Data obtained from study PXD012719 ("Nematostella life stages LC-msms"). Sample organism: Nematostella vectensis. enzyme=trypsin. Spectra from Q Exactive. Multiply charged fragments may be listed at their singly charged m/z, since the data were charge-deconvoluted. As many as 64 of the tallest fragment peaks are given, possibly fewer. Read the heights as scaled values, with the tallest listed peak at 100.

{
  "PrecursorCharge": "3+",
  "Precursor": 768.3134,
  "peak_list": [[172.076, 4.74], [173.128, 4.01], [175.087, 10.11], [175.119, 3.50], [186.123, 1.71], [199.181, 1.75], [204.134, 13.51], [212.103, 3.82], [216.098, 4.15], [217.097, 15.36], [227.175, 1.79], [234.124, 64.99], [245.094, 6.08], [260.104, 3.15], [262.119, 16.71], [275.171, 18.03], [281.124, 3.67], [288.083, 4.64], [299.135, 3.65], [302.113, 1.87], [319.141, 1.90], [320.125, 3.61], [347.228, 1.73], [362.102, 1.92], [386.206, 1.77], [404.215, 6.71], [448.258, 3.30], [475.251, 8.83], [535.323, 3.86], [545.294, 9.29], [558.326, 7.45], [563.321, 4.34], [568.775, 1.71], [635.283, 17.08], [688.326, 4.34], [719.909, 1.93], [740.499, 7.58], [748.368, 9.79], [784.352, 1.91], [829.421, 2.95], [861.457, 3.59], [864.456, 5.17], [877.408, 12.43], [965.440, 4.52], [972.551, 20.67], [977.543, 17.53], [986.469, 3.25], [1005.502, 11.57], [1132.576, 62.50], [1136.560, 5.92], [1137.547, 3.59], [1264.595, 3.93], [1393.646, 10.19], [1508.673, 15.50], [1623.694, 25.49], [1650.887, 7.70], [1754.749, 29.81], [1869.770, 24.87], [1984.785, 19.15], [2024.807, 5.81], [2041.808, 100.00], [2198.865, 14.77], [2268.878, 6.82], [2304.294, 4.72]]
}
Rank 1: NFGDDMDDEQMKEIC[+57.0215]AEAGK
Probability correct: 0.99
Mods: carbamidomethylation on C15
Share of listed intensity explained: 63%
Bond coverage: 17 of 19
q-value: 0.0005
Precursor neutral mass: 2301.918 Da
Residues whose order the peaks leave open: N1-F2, G19-K20
Peak identities:
y18: 2041.808
a2: 234.124
y15: 1754.749
y14: 1623.694
y16: 1869.770
y17: 1984.785
y3: 275.171
y6: 635.283
b2: 262.119
y13: 1508.673
y2: 204.134
y8: 877.408
y9: 1005.502
y12: 1393.646
y7: 748.368
y5: 475.251
y4: 404.215
b2-NH3: 245.094
y18-NH3: 2024.807
int(GDD): 288.083
y12-H2O(2+): 688.326
y11: 1264.595
int(FGD): 320.125
int(QM): 260.104
int(DDM): 362.102
b3: 319.141
b3-NH3: 302.113
y4-H2O: 386.206
y2-H2O: 186.123
y10(2+): 568.775